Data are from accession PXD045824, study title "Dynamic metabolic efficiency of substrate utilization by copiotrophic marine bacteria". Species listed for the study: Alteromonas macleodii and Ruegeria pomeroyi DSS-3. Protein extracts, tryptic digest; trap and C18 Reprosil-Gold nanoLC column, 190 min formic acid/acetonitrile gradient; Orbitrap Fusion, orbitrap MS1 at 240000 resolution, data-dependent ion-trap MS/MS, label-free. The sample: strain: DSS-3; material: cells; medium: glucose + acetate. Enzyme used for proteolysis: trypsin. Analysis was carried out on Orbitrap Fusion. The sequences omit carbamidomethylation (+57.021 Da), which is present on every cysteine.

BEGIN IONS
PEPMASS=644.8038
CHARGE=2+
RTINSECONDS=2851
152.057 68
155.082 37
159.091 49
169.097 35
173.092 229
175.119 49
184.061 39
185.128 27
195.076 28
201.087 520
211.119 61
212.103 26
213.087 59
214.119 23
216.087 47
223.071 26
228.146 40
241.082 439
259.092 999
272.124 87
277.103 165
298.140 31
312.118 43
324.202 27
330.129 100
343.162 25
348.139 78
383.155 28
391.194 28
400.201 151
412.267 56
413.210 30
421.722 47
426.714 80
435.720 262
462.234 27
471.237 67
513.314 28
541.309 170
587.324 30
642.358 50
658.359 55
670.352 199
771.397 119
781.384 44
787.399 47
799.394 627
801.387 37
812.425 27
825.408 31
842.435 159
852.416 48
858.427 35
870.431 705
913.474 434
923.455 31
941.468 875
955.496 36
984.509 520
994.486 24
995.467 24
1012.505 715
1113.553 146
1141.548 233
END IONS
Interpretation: ARLAEEEAAAEE
Probability: 0.99
Chemical formula: C52H85N15O23 | Intensity explained: 85% | Bond coverage: 9 of 11 | Organism: Ruegeria pomeroyi | Observed mass: 1287.593 Da
Matched peaks:
- 173.092: internal AE-CO
- 185.128: internal LA
- 201.087: internal AE
- 211.119: b2-NH3
- 214.119: internal AAA
- 228.146: b2
- 259.092: y2-H2O
- 272.124: internal EAA
- 277.103: y2
- 324.202: b3-NH3
- 330.129: y3-H2O
- 343.162: internal EAAA
- 348.139: y3
- 391.194: b7-H2O(2+)
- 400.201: b7(2+)
- 412.267: b4
- 426.714: b8-H2O(2+)
- 435.720: b8(2+)
- 462.234: b9-H2O(2+)
- 471.237: b9(2+)
- 513.314: a5
- 541.309: b5
- 642.358: a6
- 670.352: b6
- 771.397: a7
- 781.384: b7-H2O
- 799.394: b7
- 842.435: a8
- 852.416: b8-H2O
- 870.431: b8
- 913.474: a9
- 923.455: b9-H2O
- 941.468: b9
- 984.509: a10
- 994.486: b10-H2O
- 1012.505: b10
- 1113.553: a11
- 1141.548: b11